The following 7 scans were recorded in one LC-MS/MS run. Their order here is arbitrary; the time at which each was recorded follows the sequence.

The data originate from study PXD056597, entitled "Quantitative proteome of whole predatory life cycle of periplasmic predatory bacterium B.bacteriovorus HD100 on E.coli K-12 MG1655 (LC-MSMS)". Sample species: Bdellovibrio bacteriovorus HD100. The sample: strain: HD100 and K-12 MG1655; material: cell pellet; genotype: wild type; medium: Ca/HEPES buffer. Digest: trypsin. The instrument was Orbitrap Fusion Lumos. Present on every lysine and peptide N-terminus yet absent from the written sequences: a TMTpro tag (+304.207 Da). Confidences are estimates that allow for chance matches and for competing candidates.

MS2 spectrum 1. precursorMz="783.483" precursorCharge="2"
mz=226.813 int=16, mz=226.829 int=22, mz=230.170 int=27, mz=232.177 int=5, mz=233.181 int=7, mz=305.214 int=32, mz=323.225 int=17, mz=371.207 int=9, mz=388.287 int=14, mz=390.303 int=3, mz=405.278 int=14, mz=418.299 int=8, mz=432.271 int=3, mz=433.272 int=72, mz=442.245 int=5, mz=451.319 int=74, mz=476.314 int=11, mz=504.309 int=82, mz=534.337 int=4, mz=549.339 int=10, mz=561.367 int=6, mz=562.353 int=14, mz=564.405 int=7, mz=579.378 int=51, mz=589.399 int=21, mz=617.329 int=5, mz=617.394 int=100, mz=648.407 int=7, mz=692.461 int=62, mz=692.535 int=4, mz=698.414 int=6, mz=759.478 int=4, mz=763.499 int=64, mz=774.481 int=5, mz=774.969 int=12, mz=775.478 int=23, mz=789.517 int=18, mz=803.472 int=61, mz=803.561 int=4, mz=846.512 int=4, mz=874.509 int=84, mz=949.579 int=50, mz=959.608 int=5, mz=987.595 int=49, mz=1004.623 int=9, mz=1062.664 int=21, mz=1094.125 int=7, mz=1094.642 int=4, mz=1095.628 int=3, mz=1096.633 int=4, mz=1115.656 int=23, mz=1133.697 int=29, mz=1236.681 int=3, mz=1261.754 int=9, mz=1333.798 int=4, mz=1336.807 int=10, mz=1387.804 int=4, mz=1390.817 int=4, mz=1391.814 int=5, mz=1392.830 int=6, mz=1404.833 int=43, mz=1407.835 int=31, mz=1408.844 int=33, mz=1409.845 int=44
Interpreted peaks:
- 451.319: y1
- 579.378: y2
- 692.461: y3
- 763.499: y4
- 949.579: y5
- 1062.664: y6
- 1133.697: y7
- 433.272: b1
- 504.309: b2
- 617.394: b3
- 803.472: b4
- 874.509: b5
- 987.595: b6
- 1115.656: b7
- 561.367: y2-18
- 562.353: y2-17
- 405.278: a1
- 476.314: a2
- 589.399: a3
- 775.478: a4
- 846.512: a5
- 774.481: prec-18(2+)
- 774.969: prec-17(2+)
- 371.207: internal ALW
- 442.245: internal ALWA
- 305.214: tag ion
Proposed sequence: QALWALQK
Conf.: near certain, 99%
RT: 74.5 min

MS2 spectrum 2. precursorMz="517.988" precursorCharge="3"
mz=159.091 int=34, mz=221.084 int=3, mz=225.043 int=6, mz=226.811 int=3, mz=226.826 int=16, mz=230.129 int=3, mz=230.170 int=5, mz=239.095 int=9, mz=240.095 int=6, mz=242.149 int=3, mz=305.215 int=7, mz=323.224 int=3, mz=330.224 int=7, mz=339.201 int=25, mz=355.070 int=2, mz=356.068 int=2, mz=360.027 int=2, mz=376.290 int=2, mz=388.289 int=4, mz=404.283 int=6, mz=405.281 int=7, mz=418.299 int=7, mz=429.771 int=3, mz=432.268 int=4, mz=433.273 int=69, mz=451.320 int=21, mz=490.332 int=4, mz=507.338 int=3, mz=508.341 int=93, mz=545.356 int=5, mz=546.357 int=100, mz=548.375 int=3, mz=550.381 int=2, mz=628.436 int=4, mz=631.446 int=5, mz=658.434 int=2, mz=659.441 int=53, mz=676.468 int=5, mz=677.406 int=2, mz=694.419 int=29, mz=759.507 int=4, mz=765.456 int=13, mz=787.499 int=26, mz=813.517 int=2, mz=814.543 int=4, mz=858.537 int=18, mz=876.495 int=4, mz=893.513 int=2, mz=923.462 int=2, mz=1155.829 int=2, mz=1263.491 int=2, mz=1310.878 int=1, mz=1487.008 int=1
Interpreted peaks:
- 451.320: y1
- 508.341: y2
- 694.419: y3
- 765.456: y4
- 893.513: y5
- 433.273: b1
- 546.357: b2
- 659.441: b3
- 787.499: b4
- 858.537: b5
- 490.332: y2-18
- 339.201: y3-17(2+)
- 876.495: y5-17
- 405.281: a1
- 631.446: a3
- 759.507: a4
- 242.149: internal LQ
- 159.091: immonium W
- 305.215: tag ion
Proposed sequence: QILQAWGK
Conf.: near certain, 99%
RT: 74.6 min

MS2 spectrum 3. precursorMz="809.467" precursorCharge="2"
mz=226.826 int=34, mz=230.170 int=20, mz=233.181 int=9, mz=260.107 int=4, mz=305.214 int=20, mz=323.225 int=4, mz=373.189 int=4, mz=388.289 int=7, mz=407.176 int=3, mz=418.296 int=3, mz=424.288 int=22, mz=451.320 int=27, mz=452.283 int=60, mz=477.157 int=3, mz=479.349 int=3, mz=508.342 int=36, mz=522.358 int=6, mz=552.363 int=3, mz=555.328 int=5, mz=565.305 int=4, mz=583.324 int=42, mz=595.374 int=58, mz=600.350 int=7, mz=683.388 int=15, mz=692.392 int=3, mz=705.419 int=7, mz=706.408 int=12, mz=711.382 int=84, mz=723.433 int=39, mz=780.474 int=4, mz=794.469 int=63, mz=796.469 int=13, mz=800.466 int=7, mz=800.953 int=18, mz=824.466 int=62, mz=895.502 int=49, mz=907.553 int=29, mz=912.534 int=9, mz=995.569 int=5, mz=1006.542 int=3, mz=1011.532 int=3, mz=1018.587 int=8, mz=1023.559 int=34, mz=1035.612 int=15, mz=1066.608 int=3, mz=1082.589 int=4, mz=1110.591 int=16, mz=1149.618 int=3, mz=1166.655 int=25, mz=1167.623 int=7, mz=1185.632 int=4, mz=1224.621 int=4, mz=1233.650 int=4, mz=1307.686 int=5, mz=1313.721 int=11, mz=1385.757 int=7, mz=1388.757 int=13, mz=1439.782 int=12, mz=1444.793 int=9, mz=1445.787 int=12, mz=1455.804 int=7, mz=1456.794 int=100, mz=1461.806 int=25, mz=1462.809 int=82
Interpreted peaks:
- 451.320: y1
- 508.342: y2
- 595.374: y3
- 723.433: y4
- 794.469: y5
- 907.553: y6
- 1035.612: y7
- 1166.655: y8
- 452.283: b1
- 583.324: b2
- 711.382: b3
- 824.466: b4
- 895.502: b5
- 1023.559: b6
- 1110.591: b7
- 1167.623: b8
- 705.419: y4-18
- 706.408: y4-17
- 1018.587: y7-17
- 1006.542: b6-17
- 424.288: a1
- 555.328: a2
- 683.388: a3
- 796.469: a4
- 995.569: a6
- 800.466: prec-18(2+)
- 800.953: prec-17(2+)
- 260.107: internal MQ
- 373.189: internal MQL
- 305.214: tag ion
Proposed sequence: FMQLAQSGK
Conf.: near certain, 99%
RT: 69.6 min

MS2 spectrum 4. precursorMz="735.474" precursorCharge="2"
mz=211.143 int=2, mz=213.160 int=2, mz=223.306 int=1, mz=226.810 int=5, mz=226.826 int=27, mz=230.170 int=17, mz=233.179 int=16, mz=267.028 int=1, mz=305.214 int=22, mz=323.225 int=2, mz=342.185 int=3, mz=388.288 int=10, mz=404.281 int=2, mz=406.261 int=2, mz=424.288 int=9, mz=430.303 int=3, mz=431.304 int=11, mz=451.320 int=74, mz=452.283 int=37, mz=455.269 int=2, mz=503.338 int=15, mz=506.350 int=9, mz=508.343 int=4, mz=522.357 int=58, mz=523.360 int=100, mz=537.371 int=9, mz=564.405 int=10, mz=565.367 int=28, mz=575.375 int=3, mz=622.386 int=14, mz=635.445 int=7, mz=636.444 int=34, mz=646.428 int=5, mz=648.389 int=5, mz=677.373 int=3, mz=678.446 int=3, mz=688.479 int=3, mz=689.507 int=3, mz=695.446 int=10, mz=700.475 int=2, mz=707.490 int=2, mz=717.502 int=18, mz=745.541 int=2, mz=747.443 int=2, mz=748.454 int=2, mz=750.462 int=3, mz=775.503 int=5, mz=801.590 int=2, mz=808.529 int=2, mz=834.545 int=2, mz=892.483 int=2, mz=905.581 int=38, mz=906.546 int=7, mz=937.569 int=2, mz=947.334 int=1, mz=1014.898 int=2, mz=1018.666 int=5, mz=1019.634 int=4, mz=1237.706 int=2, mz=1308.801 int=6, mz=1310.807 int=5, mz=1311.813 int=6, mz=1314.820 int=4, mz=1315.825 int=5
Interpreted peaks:
- 451.320: y1
- 564.405: y2
- 695.446: y3
- 808.529: y4
- 905.581: y5
- 1018.666: y6
- 452.283: b1
- 565.367: b2
- 775.503: b4
- 906.546: b5
- 1019.634: b6
- 424.288: a1
- 537.371: a2
- 342.185: internal PLM
- 455.269: internal IPLM
- 305.214: tag ion
Proposed sequence: FIPLMIK
Conf.: near certain, 99%
RT: 89.5 min

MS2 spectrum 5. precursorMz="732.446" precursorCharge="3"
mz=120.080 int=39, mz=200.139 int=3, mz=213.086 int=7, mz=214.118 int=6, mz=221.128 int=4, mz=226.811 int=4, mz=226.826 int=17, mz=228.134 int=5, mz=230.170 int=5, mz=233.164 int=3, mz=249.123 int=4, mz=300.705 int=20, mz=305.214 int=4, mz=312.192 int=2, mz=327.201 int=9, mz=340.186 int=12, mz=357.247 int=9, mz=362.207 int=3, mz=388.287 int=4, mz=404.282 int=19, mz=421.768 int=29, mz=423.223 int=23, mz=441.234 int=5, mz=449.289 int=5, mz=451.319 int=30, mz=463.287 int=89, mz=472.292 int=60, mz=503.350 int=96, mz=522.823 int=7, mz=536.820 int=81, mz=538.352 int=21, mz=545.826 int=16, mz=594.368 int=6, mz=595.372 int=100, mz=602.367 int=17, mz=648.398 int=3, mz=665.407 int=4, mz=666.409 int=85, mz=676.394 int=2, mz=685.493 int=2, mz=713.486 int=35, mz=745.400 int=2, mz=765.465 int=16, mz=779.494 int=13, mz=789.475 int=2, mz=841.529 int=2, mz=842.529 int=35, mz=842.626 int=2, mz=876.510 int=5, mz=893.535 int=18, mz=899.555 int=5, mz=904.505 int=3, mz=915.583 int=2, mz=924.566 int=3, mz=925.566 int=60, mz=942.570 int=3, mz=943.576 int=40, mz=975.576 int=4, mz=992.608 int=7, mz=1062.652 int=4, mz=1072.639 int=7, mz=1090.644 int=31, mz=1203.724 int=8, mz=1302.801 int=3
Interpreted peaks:
- 451.319: y1
- 538.352: y2
- 595.372: y3
- 666.409: y4
- 779.494: y5
- 893.535: y6
- 992.608: y7
- 404.282: b1
- 503.350: b2
- 713.486: b4
- 842.529: b5
- 943.576: b6
- 1090.644: b7
- 1203.724: b8
- 1302.801: b9
- 648.398: y4-18
- 876.510: y6-17
- 975.576: y7-17
- 925.566: b6-18
- 1072.639: b7-18
- 685.493: a4
- 915.583: a6
- 1062.652: a7
- 200.139: internal NL-28
- 214.118: internal VN
- 221.128: internal TF-28
- 228.134: internal NL
- 249.123: internal TF
- 327.201: internal IVN
- 340.186: internal PLE
- 362.207: internal TFI
- 441.234: internal PLET
- 120.080: immonium F
- 305.214: tag ion
Proposed sequence: VVPLETFIVNLAGSK
Conf.: near certain, 99%
RT: 96.1 min

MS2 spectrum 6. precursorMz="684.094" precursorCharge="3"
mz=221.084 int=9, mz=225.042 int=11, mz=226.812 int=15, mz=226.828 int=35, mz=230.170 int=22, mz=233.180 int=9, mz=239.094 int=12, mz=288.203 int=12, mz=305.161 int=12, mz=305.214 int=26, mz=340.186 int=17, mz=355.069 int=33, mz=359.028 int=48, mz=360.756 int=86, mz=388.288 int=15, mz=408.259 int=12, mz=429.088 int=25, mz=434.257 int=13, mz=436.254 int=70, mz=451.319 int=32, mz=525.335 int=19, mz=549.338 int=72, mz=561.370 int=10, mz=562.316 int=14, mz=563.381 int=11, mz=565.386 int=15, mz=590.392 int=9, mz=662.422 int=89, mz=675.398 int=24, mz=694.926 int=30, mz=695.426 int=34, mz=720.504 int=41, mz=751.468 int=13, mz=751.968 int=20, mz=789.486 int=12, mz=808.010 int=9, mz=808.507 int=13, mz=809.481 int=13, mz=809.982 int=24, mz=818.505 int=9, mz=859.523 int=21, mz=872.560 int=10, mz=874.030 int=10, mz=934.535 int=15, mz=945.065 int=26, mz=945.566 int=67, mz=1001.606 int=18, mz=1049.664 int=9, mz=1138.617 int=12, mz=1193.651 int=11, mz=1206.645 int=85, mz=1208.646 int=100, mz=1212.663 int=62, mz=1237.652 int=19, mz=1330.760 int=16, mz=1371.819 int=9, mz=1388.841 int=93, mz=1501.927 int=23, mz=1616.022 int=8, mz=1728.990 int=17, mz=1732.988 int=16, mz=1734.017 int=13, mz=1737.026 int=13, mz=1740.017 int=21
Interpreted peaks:
- 451.319: y1
- 720.504: y3
- 360.756: y3(2+)
- 1049.664: y6
- 525.335: y6(2+)
- 1388.841: y9
- 694.926: y9(2+)
- 1501.927: y10
- 751.468: y10(2+)
- 808.010: y11(2+)
- 436.254: b1
- 549.338: b2
- 662.422: b3
- 872.560: b5
- 1001.606: b6
- 1330.760: b9
- 590.392: y2-17
- 818.505: y4-17
- 1371.819: y9-17
- 408.259: a1
- 340.186: internal PLE
- 305.214: tag ion
- 695.426: y9(2+) iso1
- 751.968: y10(2+) iso1
- 808.507: y11(2+) iso1
Proposed sequence: MILPLEITDLRK
Conf.: near certain, 99%
RT: 86.9 min

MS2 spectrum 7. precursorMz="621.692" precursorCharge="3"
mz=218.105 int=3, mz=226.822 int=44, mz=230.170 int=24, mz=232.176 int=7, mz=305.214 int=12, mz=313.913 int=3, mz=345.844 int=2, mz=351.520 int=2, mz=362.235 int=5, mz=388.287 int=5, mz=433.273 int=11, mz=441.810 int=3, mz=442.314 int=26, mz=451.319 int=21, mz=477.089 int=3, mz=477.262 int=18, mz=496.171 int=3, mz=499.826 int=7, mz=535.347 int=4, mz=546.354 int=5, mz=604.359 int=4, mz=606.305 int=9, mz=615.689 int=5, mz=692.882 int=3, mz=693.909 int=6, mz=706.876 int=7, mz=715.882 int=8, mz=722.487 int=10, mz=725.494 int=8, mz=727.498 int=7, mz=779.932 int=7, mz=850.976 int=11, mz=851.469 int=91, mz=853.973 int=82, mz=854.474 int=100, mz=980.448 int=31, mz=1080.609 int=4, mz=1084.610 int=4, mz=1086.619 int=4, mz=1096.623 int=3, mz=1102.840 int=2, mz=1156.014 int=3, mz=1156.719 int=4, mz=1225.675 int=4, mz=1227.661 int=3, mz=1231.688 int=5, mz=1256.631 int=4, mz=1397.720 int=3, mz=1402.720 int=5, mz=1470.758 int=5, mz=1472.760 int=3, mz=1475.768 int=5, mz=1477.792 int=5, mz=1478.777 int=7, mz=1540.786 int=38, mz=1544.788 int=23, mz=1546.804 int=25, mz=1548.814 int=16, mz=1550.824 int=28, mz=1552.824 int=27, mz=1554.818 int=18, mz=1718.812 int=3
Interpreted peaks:
- 451.319: y1
- 442.314: y2(2+)
- 499.826: y3(2+)
- 535.347: y4(2+)
- 1156.719: y5
- 693.909: y7(2+)
- 362.235: b1
- 477.262: b2
- 606.305: b3
- 980.448: b7
- 706.876: b8(2+)
- 615.689: prec-18(3+)
- 305.214: tag ion
Proposed sequence: GDETSADKK
Conf.: near certain, 99%
RT: 36.3 min